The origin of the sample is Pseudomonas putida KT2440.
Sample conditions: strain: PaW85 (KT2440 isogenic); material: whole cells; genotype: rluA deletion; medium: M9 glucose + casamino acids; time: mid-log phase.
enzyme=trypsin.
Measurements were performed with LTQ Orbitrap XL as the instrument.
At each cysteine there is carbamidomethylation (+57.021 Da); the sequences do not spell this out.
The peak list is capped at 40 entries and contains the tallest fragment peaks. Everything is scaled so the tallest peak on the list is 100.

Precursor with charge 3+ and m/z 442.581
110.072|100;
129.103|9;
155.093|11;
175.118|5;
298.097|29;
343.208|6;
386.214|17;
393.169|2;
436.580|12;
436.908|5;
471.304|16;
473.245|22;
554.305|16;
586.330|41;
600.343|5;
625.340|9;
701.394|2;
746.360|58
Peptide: RSAAPAATEKAPR
Assignment confidence: confident
Monoisotopic mass: 1324.7211 Da
Share of listed intensity explained: 26%
Backbone bonds with an ion: 7 of 12
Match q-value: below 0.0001
Protein match: Transcriptional regulator MvaT, P16 subunit (PP_2947, Q88IQ2)
Location: 67-79
Organism: Pseudomonas putida
Measured neutral mass: 1324.721 Da
Ion assignments:
- y1, 175.118
- y3, 343.208
- y4, 471.304
- y5, 600.343
- y6, 701.394
- b4, 386.214
- b6, 554.305
- b7, 625.340
- precursor-H2O 3+, 436.580
- precursor-NH3 3+, 436.908